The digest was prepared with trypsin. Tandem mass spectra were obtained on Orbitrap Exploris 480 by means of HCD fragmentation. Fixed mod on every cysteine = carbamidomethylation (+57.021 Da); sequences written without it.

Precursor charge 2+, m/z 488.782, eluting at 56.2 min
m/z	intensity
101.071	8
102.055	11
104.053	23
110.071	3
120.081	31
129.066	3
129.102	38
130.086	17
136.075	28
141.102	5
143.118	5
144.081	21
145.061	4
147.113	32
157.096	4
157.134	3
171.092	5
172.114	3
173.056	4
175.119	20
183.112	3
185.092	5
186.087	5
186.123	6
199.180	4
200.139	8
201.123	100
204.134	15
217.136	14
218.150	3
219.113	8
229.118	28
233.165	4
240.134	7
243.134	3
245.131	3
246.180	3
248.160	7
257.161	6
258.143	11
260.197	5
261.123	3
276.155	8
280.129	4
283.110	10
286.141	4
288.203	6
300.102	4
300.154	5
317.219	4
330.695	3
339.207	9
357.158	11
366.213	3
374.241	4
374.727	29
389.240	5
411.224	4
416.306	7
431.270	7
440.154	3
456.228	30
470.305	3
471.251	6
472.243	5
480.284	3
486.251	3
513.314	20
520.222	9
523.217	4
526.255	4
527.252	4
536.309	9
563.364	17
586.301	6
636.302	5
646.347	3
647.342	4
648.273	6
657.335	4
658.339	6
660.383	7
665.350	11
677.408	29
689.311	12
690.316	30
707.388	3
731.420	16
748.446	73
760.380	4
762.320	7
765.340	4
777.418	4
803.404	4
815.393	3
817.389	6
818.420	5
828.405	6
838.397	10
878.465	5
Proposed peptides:
  DIANFKLR	very high, 99%
Chemical formula: C44H73N13O12
Intensity explained: 37%
Bonds covered: 6 of 7
Order taken from the database: F5-K6
Ion assignments: 175.119 -> y1, 288.203 -> y2, 563.364 -> y4, 677.408 -> y5, 339.207 -> y5++, 748.446 -> y6, 374.727 -> y6++, 431.270 -> y7++, 229.118 -> b2, 300.154 -> b3, 660.383 -> y5-NH3, 330.695 -> y5-NH3++, 731.420 -> y6-NH3, 366.213 -> y6-NH3++, 201.123 -> a2, 120.081 -> immonium F